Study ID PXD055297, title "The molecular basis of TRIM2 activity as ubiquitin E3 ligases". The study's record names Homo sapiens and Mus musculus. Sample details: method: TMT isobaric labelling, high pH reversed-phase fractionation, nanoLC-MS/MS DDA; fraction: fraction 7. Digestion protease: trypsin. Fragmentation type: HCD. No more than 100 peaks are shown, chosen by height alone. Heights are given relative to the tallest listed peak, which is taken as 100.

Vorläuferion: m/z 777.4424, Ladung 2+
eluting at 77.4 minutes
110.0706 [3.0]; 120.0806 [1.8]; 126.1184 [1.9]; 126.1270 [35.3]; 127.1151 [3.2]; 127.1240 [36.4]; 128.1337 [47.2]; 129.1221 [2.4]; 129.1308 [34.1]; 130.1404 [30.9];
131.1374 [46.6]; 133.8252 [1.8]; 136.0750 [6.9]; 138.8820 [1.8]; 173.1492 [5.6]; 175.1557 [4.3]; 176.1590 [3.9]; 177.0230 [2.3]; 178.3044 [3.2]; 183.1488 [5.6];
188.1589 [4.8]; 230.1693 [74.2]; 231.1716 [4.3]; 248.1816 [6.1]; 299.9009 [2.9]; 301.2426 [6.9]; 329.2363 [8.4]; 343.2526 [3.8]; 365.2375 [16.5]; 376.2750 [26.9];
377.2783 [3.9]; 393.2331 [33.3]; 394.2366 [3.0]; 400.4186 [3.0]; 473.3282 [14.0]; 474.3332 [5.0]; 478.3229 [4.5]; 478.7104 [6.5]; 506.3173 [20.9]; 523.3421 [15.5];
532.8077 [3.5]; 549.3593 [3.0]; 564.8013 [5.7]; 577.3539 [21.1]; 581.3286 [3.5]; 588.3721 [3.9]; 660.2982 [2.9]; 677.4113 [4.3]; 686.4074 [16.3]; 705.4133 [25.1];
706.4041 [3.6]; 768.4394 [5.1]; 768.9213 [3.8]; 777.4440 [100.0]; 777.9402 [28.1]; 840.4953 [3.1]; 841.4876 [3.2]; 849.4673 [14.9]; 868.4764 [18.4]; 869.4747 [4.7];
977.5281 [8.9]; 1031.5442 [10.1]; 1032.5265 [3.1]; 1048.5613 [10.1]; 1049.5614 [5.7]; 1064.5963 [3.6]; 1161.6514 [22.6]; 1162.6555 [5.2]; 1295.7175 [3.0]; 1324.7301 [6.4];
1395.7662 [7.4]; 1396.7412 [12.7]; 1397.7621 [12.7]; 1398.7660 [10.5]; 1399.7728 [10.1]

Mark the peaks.
m/z 376.2750: y1 +K(+229.16)
m/z 523.3421: y2 +F
m/z 686.4074: y3 +Y
m/z 849.4673: y4 +Y
m/z 977.5281: y5 +Q
m/z 1048.5613: y6 +A
m/z 1161.6514: y7 +L
m/z 581.3286: y7(2+)
m/z 393.2331: b1 +(+229.16)-Y
m/z 506.3173: b2 +L
m/z 577.3539: b3 +A
m/z 705.4133: b4 +Q
m/z 868.4764: b5 +Y
m/z 1031.5442: b6 +Y
m/z 365.2375: a1
m/z 478.3229: a2
m/z 549.3593: a3
m/z 768.4394: p-H2O(2+)
m/z 768.9213: p-NH3(2+)
m/z 777.4440: p(2+)
m/z 120.0806: imm(F)
m/z 136.0750: imm(Y)
m/z 230.1693: whole tag
m/z 126.1184: reporter ion
m/z 126.1270: reporter ion
m/z 127.1240: reporter ion
m/z 128.1337: reporter ion
m/z 129.1308: reporter ion
m/z 130.1404: reporter ion
m/z 131.1374: reporter ion
m/z 231.1716: whole tag 13C
m/z 377.2783: y1 13C
m/z 394.2366: b1 13C
m/z 777.9402: p(2+) 13C
m/z 869.4747: b5 13C
m/z 1049.5614: y6 13C
m/z 1162.6555: y7 13C

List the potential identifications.
(+229.16)-YLAQYYFK(+229.16) (high)